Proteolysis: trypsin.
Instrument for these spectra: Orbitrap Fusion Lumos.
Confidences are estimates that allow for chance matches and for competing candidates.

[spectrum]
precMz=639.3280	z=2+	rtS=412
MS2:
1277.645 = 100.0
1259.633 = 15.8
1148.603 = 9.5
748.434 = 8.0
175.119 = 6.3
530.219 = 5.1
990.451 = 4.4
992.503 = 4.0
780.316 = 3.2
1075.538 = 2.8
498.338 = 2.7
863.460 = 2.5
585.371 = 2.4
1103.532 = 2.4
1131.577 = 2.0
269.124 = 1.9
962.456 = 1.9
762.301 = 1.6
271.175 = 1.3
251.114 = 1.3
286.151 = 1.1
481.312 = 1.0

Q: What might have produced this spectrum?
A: EREDYSPLIR (confident, 99%)

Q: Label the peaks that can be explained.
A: 175.119 [y1 +R], 498.338 [y4 +PLI], 585.371 [y5 +S], 748.434 [y6 +Y], 863.460 [y7 +D], 992.503 [y8 +E], 1148.603 [y9 +R], 286.151 [b2 +ER], 530.219 [b4 +ED], 780.316 [b6 +YS], 990.451 [b8 +PL], 1103.532 [b9 +I], 271.175 [y2-NH3], 481.312 [y4-NH3], 1131.577 [y9-NH3], 269.124 [b2-NH3], 762.301 [b6-H2O], 962.456 [a8], 1075.538 [a9], 1277.645 [precursor]